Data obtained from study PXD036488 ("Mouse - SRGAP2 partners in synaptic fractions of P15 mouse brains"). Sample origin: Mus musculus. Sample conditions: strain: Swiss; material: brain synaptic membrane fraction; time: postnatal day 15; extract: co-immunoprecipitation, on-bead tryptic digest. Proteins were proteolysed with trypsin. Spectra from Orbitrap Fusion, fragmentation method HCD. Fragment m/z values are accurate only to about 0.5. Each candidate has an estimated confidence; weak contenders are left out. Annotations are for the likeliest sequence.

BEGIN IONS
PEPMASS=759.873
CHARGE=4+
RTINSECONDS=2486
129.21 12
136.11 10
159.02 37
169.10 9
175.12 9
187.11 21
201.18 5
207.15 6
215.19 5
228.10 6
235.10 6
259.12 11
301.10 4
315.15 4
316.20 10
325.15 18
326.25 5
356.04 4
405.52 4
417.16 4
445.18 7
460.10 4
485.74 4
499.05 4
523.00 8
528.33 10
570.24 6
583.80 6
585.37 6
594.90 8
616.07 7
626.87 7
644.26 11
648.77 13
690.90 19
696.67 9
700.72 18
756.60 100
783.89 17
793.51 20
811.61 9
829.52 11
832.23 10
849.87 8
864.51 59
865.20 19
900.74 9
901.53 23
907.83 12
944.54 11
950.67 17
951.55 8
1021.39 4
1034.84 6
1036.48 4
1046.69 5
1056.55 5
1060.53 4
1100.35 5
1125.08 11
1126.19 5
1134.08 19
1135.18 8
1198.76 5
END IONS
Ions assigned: {"159.02": "a2", "169.10": "b2-H2O", "175.12": "y1", "187.11": "b2", "316.20": "b3", "445.18": "b4", "528.33": "y14³⁺", "756.60": "y22³⁺", "832.23": "y24³⁺", "849.87": "y15²⁺", "864.51": "y7", "907.83": "y26³⁺", "950.67": "y27³⁺", "1125.08": "y22-H2O²⁺", "1134.08": "y22²⁺"}
Proposed sequence: SVEEPVQPGGTGLSDSRTLSSSSMDLSRR picked at isotope +1 [0.80] or SVEEPVQ(+0.98)PGGTGLSDSRTLSSSSMDLSRR [0.10]
A deamidated peptide is hard to tell from a heavier isotope of the unmodified one.
Protein match: Kinesin light chain (Klc2, Q91YS4); Position in protein: 586-614; Taxon: Mus musculus